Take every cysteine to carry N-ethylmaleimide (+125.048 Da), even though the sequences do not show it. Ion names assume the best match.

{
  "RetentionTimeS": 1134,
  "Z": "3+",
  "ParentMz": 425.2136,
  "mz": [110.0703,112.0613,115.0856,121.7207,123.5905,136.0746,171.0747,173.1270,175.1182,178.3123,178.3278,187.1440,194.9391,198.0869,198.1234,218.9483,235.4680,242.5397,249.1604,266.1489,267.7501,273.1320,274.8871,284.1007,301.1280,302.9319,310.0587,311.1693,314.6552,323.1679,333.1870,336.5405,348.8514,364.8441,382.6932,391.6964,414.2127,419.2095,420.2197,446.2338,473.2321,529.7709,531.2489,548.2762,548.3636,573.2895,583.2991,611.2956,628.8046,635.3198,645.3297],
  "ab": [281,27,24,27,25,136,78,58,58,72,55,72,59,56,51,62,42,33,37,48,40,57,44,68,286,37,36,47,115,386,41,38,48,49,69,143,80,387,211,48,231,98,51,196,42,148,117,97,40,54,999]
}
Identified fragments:
175.12: y1
333.19: y3
420.22: y4
548.28: y5
645.33: y6
323.17: y6++
391.70: y7++
473.23: y8++
529.77: y9++
573.29: y10++
531.25: y5-NH3
314.66: y6-NH3++
382.69: y7-H2O++
198.09: b2-H2O
311.17: b3-H2O
611.30: b5-H2O
419.21: p-H2O+++
273.13: internal-YH-CO
301.13: internal-YH
414.21: internal-LYH
110.07: imm(H)
136.07: imm(Y)
Peptide call: QSLYHPQSSAR (99%)
Modifications: none | Monoisotopic mass: 1272.6211 Da | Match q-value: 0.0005 | Observed mass: 1272.619 Da | Stretches of unproven order: S9-A10

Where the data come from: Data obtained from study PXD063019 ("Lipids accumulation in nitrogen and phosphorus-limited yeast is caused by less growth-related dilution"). The study covers Yarrowia lipolytica and Rhodotorula toruloides. Sample details: strain: IFO0880; material: cells; method: label-free data-dependent acquisition, Orbitrap Fusion Lumos. Proteolytic enzyme: trypsin. Fragmentation technique: HCD.